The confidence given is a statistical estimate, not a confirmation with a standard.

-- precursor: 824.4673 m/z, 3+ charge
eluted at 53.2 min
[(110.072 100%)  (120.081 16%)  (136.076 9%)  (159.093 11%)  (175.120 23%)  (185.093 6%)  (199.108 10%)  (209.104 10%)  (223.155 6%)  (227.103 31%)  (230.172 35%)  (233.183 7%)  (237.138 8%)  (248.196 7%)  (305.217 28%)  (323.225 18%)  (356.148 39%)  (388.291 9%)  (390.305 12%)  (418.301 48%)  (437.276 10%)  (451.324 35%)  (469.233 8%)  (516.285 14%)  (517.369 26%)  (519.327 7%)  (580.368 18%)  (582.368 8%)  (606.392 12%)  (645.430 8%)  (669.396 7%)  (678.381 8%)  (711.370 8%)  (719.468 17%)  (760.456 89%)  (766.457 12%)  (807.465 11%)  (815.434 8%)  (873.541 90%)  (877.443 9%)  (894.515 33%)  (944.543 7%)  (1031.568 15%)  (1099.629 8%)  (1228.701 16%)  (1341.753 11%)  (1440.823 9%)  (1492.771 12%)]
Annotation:
  110.072 imm. H
  159.093 imm. W
  199.108 int PE-CO
  209.104 int HA
  227.103 int PE
  237.138 int VH
  305.217 whole tag
  356.148 int PEE
  390.305 a1
  418.301 b1
  451.324 y1
  469.233 int LPEE
  516.285 y6^2
  517.369 b2
  580.368 y2
  645.430 b3
  678.381 y9-NH3^2
  760.456 b4
  766.457 y3
  873.541 b5
  894.515 y5
  1031.568 y6
  1099.629 b7
  1228.701 b8
  1341.753 b9
  1440.823 b10
Plausible peptides:
1) [+304.2071]-LVQDLPEELVHAGWEK[+304.2071] [confident, 99%]
Modifications: a TMTpro tag on the N-terminus and a TMTpro tag on K16; Molecular formula: C101[13C]14H181N23[15N]4O32; Calculated mass: 2470.3717 Da; Precursor mass error: +3.4 ppm; Explained intensity: 73%; Bonds covered: 13 of 15; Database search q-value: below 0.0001; From protein: mRNA (2'-O-methyladenosine-N(6)-)-methyltransferase (Pcif1, P59114); Position in protein: 36-51; Taxon: Mus musculus; Precursor neutral mass: 2470.380 Da; Stretches of unproven order: P6-E7, A12-G13

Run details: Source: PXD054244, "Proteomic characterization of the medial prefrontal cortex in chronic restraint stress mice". Sample organism: Mus musculus. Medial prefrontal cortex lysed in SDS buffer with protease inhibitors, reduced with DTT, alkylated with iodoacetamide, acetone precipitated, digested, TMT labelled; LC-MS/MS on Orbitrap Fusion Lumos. Conditions of this sample: material: medial prefrontal cortex. Digestion was done with trypsin. Spectra were acquired on Orbitrap Fusion Lumos.